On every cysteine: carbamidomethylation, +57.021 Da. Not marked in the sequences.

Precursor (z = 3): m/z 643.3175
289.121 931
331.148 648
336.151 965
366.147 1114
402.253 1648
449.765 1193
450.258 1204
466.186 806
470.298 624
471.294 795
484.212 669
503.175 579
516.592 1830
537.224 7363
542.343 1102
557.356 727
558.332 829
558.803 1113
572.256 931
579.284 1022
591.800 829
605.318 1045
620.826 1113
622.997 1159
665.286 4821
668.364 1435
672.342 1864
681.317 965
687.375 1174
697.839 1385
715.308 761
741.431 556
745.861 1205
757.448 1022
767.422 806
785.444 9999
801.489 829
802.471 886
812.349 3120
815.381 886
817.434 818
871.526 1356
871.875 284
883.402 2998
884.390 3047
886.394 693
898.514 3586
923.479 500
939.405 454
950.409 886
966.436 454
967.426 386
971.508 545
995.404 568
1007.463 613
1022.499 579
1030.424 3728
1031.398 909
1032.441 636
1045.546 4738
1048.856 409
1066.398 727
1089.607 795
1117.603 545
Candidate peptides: {"DLKITDVIM(ox)AFQAMCR": "99%"}
Molecular formula: C82H138N22O25S3
Share of listed intensity explained: 54%
From protein: Myosin-11 (Myh11, O08638)
Neutral mass: 1926.931 Da
Order not shown by the fragments: D1-I4, T5-V7, M14-R16
Assignments: 366.147 -> internal M(ox)AF, 449.765 -> b8++, 466.186 -> y3, 470.298 -> b4, 537.224 -> y4, 558.803 -> b10++, 572.256 -> y9++, 665.286 -> y5, 668.364 -> b6-H2O, 757.448 -> a7, 767.422 -> b7-H2O, 785.444 -> b7, 812.349 -> y6, 883.402 -> y7, 898.514 -> b8, 1030.424 -> y8, 1045.546 -> b9

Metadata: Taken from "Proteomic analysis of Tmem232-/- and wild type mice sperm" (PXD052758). Sample: Mus musculus. Digested with trypsin. The mass spectrometer was timsTOF Pro. Where isotope peaks gave a fragment's charge, it was converted to its singly charged m/z.